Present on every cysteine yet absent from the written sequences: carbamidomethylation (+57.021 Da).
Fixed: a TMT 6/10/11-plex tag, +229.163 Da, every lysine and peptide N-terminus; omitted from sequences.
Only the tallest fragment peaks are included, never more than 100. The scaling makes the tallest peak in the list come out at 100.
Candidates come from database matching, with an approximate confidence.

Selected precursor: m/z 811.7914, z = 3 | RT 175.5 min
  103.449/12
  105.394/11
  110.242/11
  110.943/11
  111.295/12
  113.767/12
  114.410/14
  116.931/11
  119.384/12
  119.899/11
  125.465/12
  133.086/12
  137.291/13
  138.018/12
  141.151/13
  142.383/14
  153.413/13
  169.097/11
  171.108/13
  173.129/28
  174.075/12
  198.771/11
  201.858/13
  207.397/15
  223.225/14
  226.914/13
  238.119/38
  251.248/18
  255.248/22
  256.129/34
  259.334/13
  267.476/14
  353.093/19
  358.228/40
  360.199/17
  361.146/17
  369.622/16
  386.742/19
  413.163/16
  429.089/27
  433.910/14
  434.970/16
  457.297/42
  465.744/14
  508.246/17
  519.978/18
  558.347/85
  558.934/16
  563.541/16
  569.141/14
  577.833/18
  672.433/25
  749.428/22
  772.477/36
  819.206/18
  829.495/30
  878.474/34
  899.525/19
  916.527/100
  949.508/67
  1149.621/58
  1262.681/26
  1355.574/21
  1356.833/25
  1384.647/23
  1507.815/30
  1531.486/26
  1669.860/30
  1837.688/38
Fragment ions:
internal-SPA-18 238.12
internal-SPA 256.13
b1 358.23
y3 360.20
b2 457.30
b3 558.35
y6 749.43
b5 772.48
b6 829.50
y7 878.47
b7 916.53
y8 949.51
y10 1149.62
Top candidate: QVTITGSPASISLAEYLINAR
Probability correct: 99%
Mods: only the fixed ones
Formula: C105[13C]4H182N27[15N]O34
Precursor error: +1.9 ppm
Share of listed intensity explained: 39%
Bonds covered: 11 of 20
Observed mass: 2432.352 Da
Residues the ladder does not order: I4-T5, P8-I11, S12-L13, Y16-I18, N19-R21

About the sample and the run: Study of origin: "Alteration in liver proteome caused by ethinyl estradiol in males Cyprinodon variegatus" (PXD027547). Species sampled: Cyprinodon variegatus. Experimental condition: run type: fraction series; material: liver; sex: male; TMT mix: 5 ethinyl estradiol 100 ng/L pools and 5 solvent control (DMSO) pools; time: 7 days exposure. The protein sample was treated with trypsin for digestion. Measured on LTQ Orbitrap Elite.